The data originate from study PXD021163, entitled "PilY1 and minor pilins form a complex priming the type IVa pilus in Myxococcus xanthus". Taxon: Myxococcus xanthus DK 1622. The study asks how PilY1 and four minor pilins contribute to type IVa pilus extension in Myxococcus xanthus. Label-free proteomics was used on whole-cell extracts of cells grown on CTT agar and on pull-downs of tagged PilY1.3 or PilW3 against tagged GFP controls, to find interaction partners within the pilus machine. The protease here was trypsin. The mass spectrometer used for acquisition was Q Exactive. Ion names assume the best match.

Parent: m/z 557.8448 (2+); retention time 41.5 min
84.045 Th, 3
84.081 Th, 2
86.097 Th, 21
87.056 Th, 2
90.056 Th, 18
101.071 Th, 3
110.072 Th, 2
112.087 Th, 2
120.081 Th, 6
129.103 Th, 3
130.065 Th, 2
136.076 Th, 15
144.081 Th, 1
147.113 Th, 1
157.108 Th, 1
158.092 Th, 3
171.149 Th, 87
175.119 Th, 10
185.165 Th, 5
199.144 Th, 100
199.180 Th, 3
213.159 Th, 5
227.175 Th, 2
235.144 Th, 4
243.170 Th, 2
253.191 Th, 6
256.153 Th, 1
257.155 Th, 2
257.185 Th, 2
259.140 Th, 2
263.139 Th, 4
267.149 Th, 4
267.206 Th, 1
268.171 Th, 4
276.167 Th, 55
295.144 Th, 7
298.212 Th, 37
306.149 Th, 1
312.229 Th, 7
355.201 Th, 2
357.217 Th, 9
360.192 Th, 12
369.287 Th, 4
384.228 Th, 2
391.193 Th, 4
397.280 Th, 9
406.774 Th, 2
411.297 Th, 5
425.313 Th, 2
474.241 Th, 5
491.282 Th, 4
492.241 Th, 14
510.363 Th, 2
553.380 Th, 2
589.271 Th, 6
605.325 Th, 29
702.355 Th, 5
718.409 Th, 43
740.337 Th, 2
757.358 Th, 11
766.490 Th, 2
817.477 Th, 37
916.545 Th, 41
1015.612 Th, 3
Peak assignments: y1 +R at 175.119, y2 +T at 276.167, y3 +D at 391.193, y4 +T at 492.241, y5 +L at 605.325, y6 +I at 718.409, y7 +V at 817.477, y8 +V at 916.545, y9 +V at 1015.612, b2 +VV at 199.144, b3 +V at 298.212, b4 +V at 397.280, b5 +I at 510.363, y1-H2O at 157.108, y1-NH3 at 158.092, y2-NH3 at 259.140, a2 at 171.149, a4 at 369.287, int(VI-CO) at 185.165, int(IL-CO) at 199.180, int(VI) at 213.159, int(IL) at 227.175, int(VVI) at 312.229, int(VVVI) at 411.297, int(VVIL) at 425.313, imm. L/I at 86.097, imm. R-NH3 at 112.087
Peptide matches:
#1 VVVVILTDTR | confident, 99%
Formula: C50H91N13O15; Precursor mass error: -0.6 ppm; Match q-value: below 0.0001; Neutral mass: 1113.675 Da; Order not fixed by the main ion series: none